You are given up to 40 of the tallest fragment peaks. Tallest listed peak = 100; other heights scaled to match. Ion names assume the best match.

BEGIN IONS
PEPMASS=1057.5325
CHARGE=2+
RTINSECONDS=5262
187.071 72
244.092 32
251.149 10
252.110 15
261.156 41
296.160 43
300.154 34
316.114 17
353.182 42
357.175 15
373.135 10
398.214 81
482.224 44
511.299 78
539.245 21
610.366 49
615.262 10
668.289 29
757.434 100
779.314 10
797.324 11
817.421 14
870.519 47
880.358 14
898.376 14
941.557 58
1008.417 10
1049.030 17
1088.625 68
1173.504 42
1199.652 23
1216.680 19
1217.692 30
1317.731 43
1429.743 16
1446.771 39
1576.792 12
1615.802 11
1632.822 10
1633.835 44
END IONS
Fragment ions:
- y2 +NK, 261.156
- y3 +H, 398.214
- y4 +L, 511.299
- y5 +V, 610.366
- y6 +F, 757.434
- y7 +I, 870.519
- y8 +A, 941.557
- y9 +F, 1088.625
- y10 +Q, 1216.680
- y11 +T, 1317.731
- y12 +E, 1446.771
- y14 +GE, 1632.822
- b3 +[-17.0265]-QAL, 296.160
- b4 +G, 353.182
- b5 +E, 482.224
- b6 +G, 539.245
- b7 +E, 668.289
- b8 +E, 797.324
- b9 +T, 898.376
- b11 +QF, 1173.504
- y10-17, 1199.652
- y12-17, 1429.743
- y14-17, 1615.802
- b8-18, 779.314
- b10-18, 1008.417
- GE internal, 187.071
- GEG internal, 244.092
- LH internal, 251.149
- HN internal, 252.110
- LGE internal, 300.154
- EGE internal, 316.114
- LGEG internal, 357.175
- GEGE internal, 373.135
Potential peptides:
1. [-17.0265]-QALGEGEETQFAIFVLHNK | 99%
Calculated monoisotopic mass: 2113.0480 Da
Matched intensity: 89%
Protein: Uncharacterized protein (SMACR_03263, A0A8S9A4U6)
Protein's organism: Sordaria macrospora
Measured neutral mass: 2113.050 Da

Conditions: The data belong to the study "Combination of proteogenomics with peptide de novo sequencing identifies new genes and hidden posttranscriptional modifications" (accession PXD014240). The sample was obtained from Sordaria macrospora. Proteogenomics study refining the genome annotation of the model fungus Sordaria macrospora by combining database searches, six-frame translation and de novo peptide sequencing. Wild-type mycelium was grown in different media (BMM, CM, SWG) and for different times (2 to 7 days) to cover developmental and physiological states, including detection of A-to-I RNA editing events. Sample details: strain: R19027 (wild type); genotype: wild type; genome: PRJNA391581; material: mycelium; time: 7 days; medium: BMM liquid medium; method: trypsin digestion, pH 8. The digest was prepared with trypsin.